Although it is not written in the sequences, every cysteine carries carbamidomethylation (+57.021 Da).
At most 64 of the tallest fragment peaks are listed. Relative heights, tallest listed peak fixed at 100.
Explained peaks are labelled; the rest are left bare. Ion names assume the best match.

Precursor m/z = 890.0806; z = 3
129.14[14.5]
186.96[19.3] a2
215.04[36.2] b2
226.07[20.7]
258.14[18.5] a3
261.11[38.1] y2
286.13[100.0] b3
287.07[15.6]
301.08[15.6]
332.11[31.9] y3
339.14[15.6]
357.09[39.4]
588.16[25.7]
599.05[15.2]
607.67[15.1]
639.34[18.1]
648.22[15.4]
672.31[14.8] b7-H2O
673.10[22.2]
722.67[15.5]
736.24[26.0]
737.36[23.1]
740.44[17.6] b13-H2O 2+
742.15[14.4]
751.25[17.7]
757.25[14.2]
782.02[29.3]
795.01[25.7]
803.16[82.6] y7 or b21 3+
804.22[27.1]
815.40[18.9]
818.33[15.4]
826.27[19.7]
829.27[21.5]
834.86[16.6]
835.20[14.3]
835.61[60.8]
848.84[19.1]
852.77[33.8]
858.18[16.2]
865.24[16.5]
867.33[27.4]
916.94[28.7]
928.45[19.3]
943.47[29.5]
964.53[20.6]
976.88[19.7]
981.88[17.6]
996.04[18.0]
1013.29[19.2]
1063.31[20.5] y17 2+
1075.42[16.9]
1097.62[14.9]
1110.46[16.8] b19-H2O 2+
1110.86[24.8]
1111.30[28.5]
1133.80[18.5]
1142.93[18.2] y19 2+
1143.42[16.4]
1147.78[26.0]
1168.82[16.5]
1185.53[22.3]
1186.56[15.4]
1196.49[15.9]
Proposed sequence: VDAVASM(ox)VYHNYMRPDGEWVANK (0.50); or VDAVASMVYHNYM(ox)RPDGEWVANK (0.40)
Protein: 1,4-alpha-glucan branching enzyme GlgB (glgB, Q114I1); Position in protein: 430-452; Neutral mass: 2667.220 Da

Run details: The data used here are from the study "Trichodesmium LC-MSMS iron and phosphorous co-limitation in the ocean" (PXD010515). The sample was prepared from Trichodesmium erythraeum IMS101. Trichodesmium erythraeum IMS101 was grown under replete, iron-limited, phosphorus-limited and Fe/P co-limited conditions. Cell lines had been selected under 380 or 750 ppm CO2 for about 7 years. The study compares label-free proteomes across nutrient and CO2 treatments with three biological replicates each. The sample: strain: IMS101. Enzymatic digestion was performed using trypsin. Instrument of acquisition: Orbitrap Fusion. The fragment scans are low resolution (about ±0.5 m/z).